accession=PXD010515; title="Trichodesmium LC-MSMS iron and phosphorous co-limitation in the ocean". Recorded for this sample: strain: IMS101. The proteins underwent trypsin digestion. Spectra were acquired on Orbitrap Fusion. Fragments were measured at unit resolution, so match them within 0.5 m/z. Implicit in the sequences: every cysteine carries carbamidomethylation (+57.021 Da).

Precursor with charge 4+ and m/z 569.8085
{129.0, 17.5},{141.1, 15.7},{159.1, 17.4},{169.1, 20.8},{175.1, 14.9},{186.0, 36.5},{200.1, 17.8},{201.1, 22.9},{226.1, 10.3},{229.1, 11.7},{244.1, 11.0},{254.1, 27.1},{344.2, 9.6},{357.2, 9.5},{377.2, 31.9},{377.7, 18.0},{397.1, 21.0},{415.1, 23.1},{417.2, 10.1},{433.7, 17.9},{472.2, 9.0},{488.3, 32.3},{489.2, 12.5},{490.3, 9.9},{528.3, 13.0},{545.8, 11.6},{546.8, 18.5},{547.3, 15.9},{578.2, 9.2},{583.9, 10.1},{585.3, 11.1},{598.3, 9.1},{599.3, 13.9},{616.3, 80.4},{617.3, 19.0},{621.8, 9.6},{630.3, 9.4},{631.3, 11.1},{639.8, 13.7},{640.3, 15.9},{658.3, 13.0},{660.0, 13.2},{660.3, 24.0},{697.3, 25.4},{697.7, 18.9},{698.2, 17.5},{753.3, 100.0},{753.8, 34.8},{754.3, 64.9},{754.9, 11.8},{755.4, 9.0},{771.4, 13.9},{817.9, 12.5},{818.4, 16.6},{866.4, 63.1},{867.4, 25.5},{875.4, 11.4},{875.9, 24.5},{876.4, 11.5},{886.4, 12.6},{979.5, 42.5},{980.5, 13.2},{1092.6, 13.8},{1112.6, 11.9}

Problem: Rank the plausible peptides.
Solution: ANIDIDKLDWLLLHQANQR, 99%

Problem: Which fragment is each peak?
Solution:
159.1 → Imm-W
175.1 → y1
186.0 → b2
377.2 → y6++
397.1 → b4-NH3
417.2 → y3
488.3 → y4
489.2 → y4 13C
546.8 → y9++
583.9 → b10-H2O++ or y14+++
598.3 → y5-H2O
599.3 → y5-NH3
616.3 → y5
617.3 → y5 13C
639.8 → y10++
660.3 → y16+++
753.3 → y6
753.8 → y12++
818.4 → y13++
866.4 → y7
867.4 → y7 13C
875.9 → y14++
979.5 → y8
980.5 → y8 13C
1092.6 → y9